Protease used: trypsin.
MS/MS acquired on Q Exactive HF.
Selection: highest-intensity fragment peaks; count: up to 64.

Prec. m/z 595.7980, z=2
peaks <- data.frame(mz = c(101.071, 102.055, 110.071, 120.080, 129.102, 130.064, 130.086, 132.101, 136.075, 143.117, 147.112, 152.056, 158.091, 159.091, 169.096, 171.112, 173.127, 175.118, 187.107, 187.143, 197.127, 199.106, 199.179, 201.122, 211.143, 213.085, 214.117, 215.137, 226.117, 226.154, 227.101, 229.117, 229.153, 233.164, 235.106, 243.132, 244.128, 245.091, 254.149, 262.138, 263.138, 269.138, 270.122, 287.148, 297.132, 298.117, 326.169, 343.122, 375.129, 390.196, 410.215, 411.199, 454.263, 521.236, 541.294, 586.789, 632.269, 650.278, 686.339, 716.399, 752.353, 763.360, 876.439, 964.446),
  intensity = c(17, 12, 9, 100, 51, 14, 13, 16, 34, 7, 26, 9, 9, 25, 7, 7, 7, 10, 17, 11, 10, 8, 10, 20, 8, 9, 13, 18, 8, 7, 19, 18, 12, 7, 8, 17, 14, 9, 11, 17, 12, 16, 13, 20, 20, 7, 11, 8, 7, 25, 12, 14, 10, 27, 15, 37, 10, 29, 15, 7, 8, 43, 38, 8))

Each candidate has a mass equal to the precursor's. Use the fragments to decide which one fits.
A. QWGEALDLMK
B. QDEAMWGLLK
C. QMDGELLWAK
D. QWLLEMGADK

(D)

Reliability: 99%
Peak annotations: 101.071 is a(1), 102.055 is imm E, 129.102 is y(1)-H2O, 130.086 is y(1)-NH3, 147.112 is y(1), 159.091 is imm W, 244.128 is y(2)-H2O, 262.138 is y(2), 287.148 is a(2), 297.132 is b(2)-H2O, 298.117 is b(2)-NH3, 375.129 is internal-MGAD, 390.196 is y(4), 410.215 is b(3)-H2O, 411.199 is b(3)-NH3, 521.236 is y(5), 586.789 is prec-H2O²⁺, 632.269 is y(6)-H2O, 650.278 is y(6), 763.360 is y(7), 876.439 is y(8)